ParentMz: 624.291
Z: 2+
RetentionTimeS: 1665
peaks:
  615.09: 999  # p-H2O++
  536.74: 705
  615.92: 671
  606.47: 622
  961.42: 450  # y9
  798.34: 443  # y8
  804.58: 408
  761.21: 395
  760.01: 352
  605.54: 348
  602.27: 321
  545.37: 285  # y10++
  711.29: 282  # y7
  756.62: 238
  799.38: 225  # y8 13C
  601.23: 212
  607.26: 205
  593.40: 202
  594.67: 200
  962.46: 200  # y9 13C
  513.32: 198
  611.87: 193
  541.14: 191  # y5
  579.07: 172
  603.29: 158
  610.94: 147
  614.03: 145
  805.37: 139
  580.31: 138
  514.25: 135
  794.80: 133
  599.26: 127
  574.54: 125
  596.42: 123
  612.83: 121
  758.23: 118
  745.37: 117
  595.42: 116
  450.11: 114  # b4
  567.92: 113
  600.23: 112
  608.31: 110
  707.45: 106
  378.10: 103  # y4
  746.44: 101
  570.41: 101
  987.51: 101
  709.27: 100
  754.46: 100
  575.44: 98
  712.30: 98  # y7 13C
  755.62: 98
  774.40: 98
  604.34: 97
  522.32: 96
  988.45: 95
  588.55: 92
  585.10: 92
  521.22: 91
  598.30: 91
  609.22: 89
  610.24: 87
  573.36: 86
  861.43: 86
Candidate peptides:
#1 TGQYSGIYGCAK | very high, 99%
PTMs: none | Formula: C54H82N14O18S | Monoisotopic mass: 1246.5652 Da | Share of listed intensity explained: 26% | Cleavages seen: 6 of 11 | Protein's organism: Mus musculus | Stretches of unproven order: T1-G2, G6-I7, G9-K12

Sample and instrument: The analysed material came from Mus musculus. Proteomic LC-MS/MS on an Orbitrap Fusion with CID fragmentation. The sample: material: pulmonary artery smooth muscle cells; treatment: hypoxia. The proteins underwent trypsin digestion. Spectra from Orbitrap Fusion ETD. Expect fragment mass errors of up to 0.5 m/z.